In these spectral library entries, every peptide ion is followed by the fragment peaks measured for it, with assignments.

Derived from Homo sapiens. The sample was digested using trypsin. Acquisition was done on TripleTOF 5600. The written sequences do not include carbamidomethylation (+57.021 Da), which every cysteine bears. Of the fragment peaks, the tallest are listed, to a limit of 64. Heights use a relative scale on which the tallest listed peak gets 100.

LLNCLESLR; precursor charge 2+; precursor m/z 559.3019
84.0443 25 immonium E-H2O
86.0967 100 immonium L/I
102.0547 25 immonium E
120.0816 41
143.1172 27
175.1186 33 y1+
196.1437 34
197.1277 24
199.1818 44 a2+
201.0862 19
203.0802 25
214.1526 30
215.1389 19
227.1734 22 b2+
235.0803 30
246.1532 19
252.1065 63
258.1433 20
326.1743 49
363.2030 22
365.1954 50
389.1463 20
419.2195 35
472.2118 20
478.2951 20
479.2509 25
501.2437 19 b4+
504.2839 23 y4+
505.2778 20
516.3096 24
529.3492 36
550.2660 49
550.8040 57
577.2970 26
589.3154 25
617.3698 25 y5+
618.3765 27
626.2744 19
627.3344 20
628.4082 20
645.3530 49
661.2946 22
661.3874 33
677.3590 49
702.3975 38
714.3600 22
718.9047 25
754.4127 58
754.4372 33
772.4109 29
776.3813 24
776.4213 33
777.3908 64 y6+
778.4171 22
808.4232 19
874.4130 31 y7-NH3+
877.4357 67
877.4987 24
891.4447 36 y7+
892.4217 100
892.4642 83
900.4380 35
1005.5094 29
1061.5219 19
P(correct): 99%